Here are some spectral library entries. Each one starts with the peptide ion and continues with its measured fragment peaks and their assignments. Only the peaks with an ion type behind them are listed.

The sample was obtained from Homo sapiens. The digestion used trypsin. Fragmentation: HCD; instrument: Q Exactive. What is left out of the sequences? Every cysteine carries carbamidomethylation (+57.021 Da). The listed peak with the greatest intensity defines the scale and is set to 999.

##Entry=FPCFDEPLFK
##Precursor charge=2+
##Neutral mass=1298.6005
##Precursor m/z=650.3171
mz	rel. int.	Ion
102.06	284	imm E
120.08	999	imm F
129.10	611	y1-H2O
130.09	178	y1-NH3
133.05	214	imm C(cam)
147.11	366	y1
217.14	239	a2
245.13	224	b2
294.19	386	y2
405.17	152	b3
504.33	317	y4
576.78	750	y9^2+
633.36	154	y5
748.39	187	y6
796.30	108	b6
895.47	421	y7
1006.44	116	b8
1055.50	518	y8
How sure: confident

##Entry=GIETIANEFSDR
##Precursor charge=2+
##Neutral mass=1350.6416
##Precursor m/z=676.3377
mz	rel. int.	Ion
102.06	223	imm E
120.08	188	imm F
143.12	703	a2
171.12	546	b2
175.12	290	y1
300.16	123	b3
377.18	104	y3
383.19	245	b4-H2O
401.21	137	b4
524.25	171	y4
653.30	119	y5
767.35	369	y6
838.38	999	y7
951.47	275	y8
1052.51	343	y9
1181.56	169	y10
How sure: confident

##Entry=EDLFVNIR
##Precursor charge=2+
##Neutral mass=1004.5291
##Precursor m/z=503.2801
mz	rel. int.	Ion
72.08	226	imm V
84.05	77	imm E-H2O
86.10	999	imm L/I
88.04	56	imm D
102.06	93	a1
120.08	787	imm F
175.12	194	y1
227.07	52	b2-H2O
245.08	144	b2
271.18	37	y2-NH3
288.21	73	y2
340.16	40	b3-H2O
385.22	33	y3-NH3
402.25	159	y3
501.32	318	y4
648.37	388	y5
761.47	87	y6
How sure: confident

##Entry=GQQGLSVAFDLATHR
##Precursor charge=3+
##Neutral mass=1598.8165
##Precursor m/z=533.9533
mz	rel. int.	Ion
120.08	527	imm F
143.12	250	int GL-CO
158.09	73	a2
169.06	275	b2-NH3
171.11	135	int GL
173.13	117	int LS-CO
175.12	999	y1
186.09	422	b2
201.13	193	int LS
258.15	172	int GLS
299.18	120	y5^2+
312.18	72	y2
334.14	65	int AFD
413.23	116	y3
430.23	64	y7^2+
465.75	96	y8^2+
484.28	219	y4
558.79	68	y10^2+
597.35	241	y5
643.84	64	y12^2+
652.36	176	b7-H2O
698.87	139	y13-H2O^2+
699.37	162	y13-NH3^2+
712.37	269	y6
859.45	362	y7
930.49	475	y8
1029.53	94	y9
1116.58	162	b11
How sure: confident